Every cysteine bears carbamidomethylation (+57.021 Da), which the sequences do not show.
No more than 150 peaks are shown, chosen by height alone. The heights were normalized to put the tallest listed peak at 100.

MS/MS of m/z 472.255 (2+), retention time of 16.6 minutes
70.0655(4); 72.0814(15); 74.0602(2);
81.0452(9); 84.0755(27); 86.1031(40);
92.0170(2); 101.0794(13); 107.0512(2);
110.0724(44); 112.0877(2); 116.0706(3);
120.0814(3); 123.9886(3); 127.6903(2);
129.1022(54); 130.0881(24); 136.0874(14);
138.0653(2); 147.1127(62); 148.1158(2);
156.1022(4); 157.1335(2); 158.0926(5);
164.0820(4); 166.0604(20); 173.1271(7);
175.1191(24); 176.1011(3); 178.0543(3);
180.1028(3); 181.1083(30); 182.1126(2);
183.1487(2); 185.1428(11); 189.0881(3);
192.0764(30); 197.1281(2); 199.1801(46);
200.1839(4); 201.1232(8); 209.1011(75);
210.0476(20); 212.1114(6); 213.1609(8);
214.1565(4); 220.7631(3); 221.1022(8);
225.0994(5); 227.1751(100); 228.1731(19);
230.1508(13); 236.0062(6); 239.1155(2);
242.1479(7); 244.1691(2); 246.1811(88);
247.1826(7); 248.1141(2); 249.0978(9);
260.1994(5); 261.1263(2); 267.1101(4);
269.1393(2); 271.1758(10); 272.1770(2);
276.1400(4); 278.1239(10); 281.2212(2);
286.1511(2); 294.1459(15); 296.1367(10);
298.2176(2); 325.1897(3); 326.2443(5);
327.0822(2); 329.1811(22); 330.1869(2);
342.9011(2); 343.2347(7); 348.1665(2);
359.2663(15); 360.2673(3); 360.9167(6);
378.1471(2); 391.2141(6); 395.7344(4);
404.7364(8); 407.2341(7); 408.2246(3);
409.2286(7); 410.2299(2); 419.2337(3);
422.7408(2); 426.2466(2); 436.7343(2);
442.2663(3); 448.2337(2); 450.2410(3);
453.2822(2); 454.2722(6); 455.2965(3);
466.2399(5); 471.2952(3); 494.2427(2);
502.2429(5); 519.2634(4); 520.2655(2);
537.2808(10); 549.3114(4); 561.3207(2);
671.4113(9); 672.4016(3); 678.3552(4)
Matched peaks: b2 at 209.1011; y1 at 147.1127; y1-H2O at 129.1022; imm(H) at 110.0724; a2 at 181.1083; y1-NH3 at 130.0881; int(SIQ) at 329.1811; y2 at 294.1459; y2-CH4SO at 230.1508; b5 at 537.2808; b3 at 296.1367; b3-H2O at 278.1239; y6-CH4SO at 671.4113; y7-CH4SO++ at 404.7364; y3 at 407.2341; y3-CH4SO at 343.2347; b4-H2O at 391.2141; int(HSIQ) at 466.2399; b5-H2O at 519.2634; int(SIQI) at 442.2663; b5-H2O isotope at 520.2655; a2 isotope at 182.1126; b5++ at 269.1393; y1 isotope at 148.1158; int(SIQ) isotope at 330.1869; y7++ at 436.7343
Call: AHSIQIM[+15.9949]K (confidence 99%)
Molecular formula: C40H70N12O12S | Theoretical neutral mass: 942.4957 Da | Matched intensity: 36% | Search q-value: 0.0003 | From protein: Large ribosomal subunit protein eL20 (Rpl18a, P62717) | Protein positions: 121-128 | Protein's organism: Mus musculus | Order not fixed by the main ion series: I4-Q5

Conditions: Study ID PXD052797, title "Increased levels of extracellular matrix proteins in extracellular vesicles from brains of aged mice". Sample source (organism): Mus musculus. Recorded for this sample: strain: C57BL/6J; material: brain extracellular vesicles. Enzymatic digestion was performed using trypsin. Data acquired on Q Exactive HF.